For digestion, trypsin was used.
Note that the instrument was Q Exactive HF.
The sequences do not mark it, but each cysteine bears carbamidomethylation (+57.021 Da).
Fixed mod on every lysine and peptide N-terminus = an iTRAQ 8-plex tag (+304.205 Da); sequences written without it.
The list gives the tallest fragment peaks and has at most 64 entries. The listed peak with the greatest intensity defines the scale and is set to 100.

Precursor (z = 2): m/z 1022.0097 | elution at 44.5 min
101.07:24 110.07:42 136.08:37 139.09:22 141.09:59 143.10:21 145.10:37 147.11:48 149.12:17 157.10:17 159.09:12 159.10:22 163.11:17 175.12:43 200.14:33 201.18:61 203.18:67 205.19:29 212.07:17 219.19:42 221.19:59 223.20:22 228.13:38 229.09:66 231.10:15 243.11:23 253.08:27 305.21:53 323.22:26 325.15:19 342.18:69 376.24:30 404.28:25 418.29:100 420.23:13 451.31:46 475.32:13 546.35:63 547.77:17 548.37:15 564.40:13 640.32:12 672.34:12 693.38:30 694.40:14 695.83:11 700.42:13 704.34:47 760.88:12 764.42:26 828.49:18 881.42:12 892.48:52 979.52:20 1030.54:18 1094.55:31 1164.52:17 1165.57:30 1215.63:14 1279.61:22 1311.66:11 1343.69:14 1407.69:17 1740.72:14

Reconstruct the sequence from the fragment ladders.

At charge 2+, a precursor m/z of 1022.0097 gives a neutral mass of 2042.005 Da.

For the b series, read from the N-terminus and start from a proton (1.007):
b1 418.29: +417.28 = L/I with the terminal +304.21
b2 546.35: +128.06 = Q
b3 693.38: +147.03 = M(+15.99)
b4 764.42: +71.04 = A
b5 892.48: +128.06 = Q
b6 979.52: +87.04 = S
b7 1094.55: +115.03 = D
b8 1165.57: +71.02 = A
b9 1279.61: +114.04 = N
b10 1407.69: +128.08 = Q
From: last b ion; to: whole peptide (MH+ - H2O); difference: 617.31 = a stretch of undetermined residues

Result: LQM[+15.9949]AQSDANQ[gap 617.31], incomplete where a mass is shown. Each L may be isoleucine.

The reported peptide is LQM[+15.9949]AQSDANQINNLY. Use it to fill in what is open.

617.31: INNLY, 617.317 by calculation
The peptide's calculated mass is 2042.005 Da.

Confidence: very high
Identified fragments: 101.07 imm(Q) | 136.08 imm(Y) | 342.18 internal-INN | 418.29 b1+ | 546.35 b2+ | 693.38 b3+ | 700.42 b4-CH4SO+ | 764.42 b4+ | 892.48 b5+ | 979.52 b6+ | 1030.54 b7-CH4SO+ | 1094.55 b7+ | 1165.57 b8+ | 1215.63 b9-CH4SO+ | 1279.61 b9+ | 1407.69 b10+